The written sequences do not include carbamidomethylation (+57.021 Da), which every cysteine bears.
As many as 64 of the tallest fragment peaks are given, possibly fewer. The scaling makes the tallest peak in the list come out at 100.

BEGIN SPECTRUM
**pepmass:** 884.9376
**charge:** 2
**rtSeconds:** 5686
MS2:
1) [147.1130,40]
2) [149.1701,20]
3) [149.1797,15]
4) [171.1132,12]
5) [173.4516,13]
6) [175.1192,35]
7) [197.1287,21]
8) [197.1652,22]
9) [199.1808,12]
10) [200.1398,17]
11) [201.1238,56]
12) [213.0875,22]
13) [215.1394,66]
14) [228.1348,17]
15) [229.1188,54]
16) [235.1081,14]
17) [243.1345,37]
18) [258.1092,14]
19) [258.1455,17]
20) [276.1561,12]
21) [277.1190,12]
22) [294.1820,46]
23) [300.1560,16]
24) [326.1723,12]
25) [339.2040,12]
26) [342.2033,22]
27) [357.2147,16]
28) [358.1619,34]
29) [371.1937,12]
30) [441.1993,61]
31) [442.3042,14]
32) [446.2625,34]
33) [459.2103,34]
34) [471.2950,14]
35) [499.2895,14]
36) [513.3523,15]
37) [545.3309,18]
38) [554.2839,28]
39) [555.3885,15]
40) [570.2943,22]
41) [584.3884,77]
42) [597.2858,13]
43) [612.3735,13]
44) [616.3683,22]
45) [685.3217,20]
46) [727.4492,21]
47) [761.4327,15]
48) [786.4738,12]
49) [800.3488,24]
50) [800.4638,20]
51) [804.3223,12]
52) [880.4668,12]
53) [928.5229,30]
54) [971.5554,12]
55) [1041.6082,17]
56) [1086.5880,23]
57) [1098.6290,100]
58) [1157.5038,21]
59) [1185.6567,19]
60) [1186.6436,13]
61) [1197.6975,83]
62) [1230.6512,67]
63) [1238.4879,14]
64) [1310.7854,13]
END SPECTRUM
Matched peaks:
147.1130  y1
294.1820  y2
570.2943  y4
685.3217  y5
800.3488  y6
1157.5038  y9
200.1398  b2
499.2895  b5
612.3735  b6
471.2950  a5
Candidates:
1) KAGELIDIEN[Deamidated]DFEFK, probability 0.90
Intensity explained: 14%; Protein match: Cytidylyltransferase (spsF, D5RFG0); Order taken from the database: K1-A2, G3-L5, D7-E9, F12-E13

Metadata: Origin (species): Fusobacterium nucleatum subsp. nucleatum ATCC 23726. Experimental condition: strain: ATCC 23726; material: cells; genome: NZ_CP028109.1. Peptides were produced with trypsin as the protease. Instrument and fragmentation method: Orbitrap Fusion, HCD.